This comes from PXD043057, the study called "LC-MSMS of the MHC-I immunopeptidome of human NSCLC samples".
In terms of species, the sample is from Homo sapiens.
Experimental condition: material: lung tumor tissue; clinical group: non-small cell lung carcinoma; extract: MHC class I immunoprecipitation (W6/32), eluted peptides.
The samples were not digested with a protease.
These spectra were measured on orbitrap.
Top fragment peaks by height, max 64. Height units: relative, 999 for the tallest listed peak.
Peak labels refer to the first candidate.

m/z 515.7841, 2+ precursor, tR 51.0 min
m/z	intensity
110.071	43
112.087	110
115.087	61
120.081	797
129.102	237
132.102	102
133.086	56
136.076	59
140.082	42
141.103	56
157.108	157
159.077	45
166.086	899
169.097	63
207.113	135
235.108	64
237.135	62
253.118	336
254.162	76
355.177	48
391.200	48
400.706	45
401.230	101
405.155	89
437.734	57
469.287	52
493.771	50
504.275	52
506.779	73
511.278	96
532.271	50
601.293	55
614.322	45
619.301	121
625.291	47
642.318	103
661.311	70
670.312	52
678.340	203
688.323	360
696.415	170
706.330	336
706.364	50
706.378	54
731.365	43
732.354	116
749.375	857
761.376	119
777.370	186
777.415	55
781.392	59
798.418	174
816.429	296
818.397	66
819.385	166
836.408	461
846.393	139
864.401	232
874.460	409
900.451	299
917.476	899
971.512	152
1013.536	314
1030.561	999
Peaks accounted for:
m/z 1030.561: p
m/z 874.460: y7
m/z 798.418: b6
m/z 112.087: imm(R-NH3)
m/z 642.318: b5
m/z 132.102: y1
m/z 511.278: b4
m/z 254.162: b2
m/z 506.779: p-H2O++
m/z 237.135: b2-NH3
m/z 781.392: b6-NH3
m/z 437.734: y7++
m/z 777.415: y6
m/z 706.364: y5
m/z 391.200: b6-NH3++
m/z 625.291: b5-NH3
m/z 614.322: a5
Sequence: RPAWMRTL
Estimated probability: 90%
Mods: none
Elemental formula: C46H75N15O10S
Calculated monoisotopic mass: 1029.5542 Da
Matched intensity: 22%
Bond coverage: 7 of 7
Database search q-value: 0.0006
Measured neutral mass: 1029.554 Da
Order not shown by the fragments: none